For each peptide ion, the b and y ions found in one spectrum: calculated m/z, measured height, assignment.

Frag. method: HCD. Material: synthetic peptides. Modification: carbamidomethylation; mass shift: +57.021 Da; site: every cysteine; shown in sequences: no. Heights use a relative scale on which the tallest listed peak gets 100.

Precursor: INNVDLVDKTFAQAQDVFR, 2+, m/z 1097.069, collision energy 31
[175.119, 21] <y1>
[228.134, 54] <b2>
[322.187, 15] <y2>
[342.177, 75] <b3>
[421.256, 46] <y3>
[441.246, 22] <b4>
[536.283, 18] <y4>
[556.273, 51] <b5>
[655.846, 11] <y11^2>
[664.341, 15] <y5>
[669.357, 23] <b6>
[713.360, 7] <y12^2>
[735.378, 34] <y6>
[762.894, 6] <y13^2>
[768.425, 11] <b7>
[819.436, 21] <y14^2>
[863.437, 26] <y7>
[876.949, 15] <y15^2>
[883.452, 6] <b8>
[926.484, 11] <y16^2>
[934.474, 50] <y8>
[936.479, 3] <b17^2>
[983.505, 19] <y17^2>
[1011.547, 3] <b9>
[1040.526, 19] <y18^2>
[1081.542, 60] <y9>
[1112.595, 11] <b10>
[1182.590, 86] <y10>
[1259.663, 5] <b11>
[1310.685, 61] <y11>
[1330.700, 4] <b12>
[1425.712, 100] <y12>
[1458.759, 2] <b13>
[1524.781, 53] <y13>
[1637.865, 20] <y14>
[1752.891, 37] <y15>
[1772.881, 3] <b16>
[1851.960, 2] <y16>
[1966.003, 2] <y17>

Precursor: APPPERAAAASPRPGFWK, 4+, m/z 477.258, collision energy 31
[147.113, 7] <y1>
[169.097, 9] <b2>
[333.192, 3] <y2>
[537.282, 2] <y4>
[547.627, 18] <y15^3>
[579.978, 100] <y16^3>
[612.329, 4] <y17^3>
[629.838, 1] <y12^2>
[634.335, 2] <y5>
[820.936, 15] <y15^2>
[869.463, 2] <y16^2>
[887.489, 2] <y7>

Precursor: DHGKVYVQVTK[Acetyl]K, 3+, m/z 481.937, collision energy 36
[147.113, 76] <y1>
[253.093, 100] <b2>
[310.115, 10] <b3>
[317.218, 92] <y2>
[418.266, 98] <y3>
[438.210, 28] <b4>
[517.334, 60] <y4>
[537.278, 35] <b5>
[645.393, 41] <y5>
[649.349, 5] <b11^2>
[700.341, 21] <b6>
[744.461, 27] <y6>
[799.410, 10] <b7>
[907.525, 10] <y7>

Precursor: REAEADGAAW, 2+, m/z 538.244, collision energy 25
[205.097, 51] <y1>
[276.134, 26] <y2>
[365.162, 3] <b7^2>
[400.680, 10] <b8^2>
[436.199, 3] <b9^2>
[486.231, 1] <b4>
[557.268, 2] <b5>
[672.295, 4] <b6>
[729.316, 9] <b7>
[800.353, 47] <b8>
[871.390, 100] <b9>

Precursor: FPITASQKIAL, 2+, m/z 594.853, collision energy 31
[132.102, 30] <y1>
[203.139, 31] <y2>
[245.128, 100] <b2>
[358.213, 19] <b3>
[437.245, 13] <b8^2>
[444.318, 24] <y4>
[459.260, 16] <b4>
[493.787, 19] <b9^2>
[521.319, 60] <y10^2>
[529.306, 19] <b10^2>
[530.297, 15] <b5>
[659.409, 28] <y6>
[730.446, 29] <y7>
[745.388, 38] <b7>
[831.493, 99] <y8>
[873.483, 56] <b8>
[944.578, 51] <y9>
[986.567, 27] <b9>

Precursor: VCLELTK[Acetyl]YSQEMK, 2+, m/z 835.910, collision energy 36
[147.113, 18] <y1>
[260.106, 100] <b2>
[278.153, 23] <y2>
[373.190, 23] <b3>
[407.196, 11] <y3>
[502.233, 8] <b4>
[535.254, 11] <y4>
[622.286, 56] <y5>
[785.350, 45] <y6>
[955.455, 28] <y7>
[1056.503, 38] <y8>
[1169.587, 24] <y9>
[1298.630, 18] <y10>
[1411.714, 12] <y11>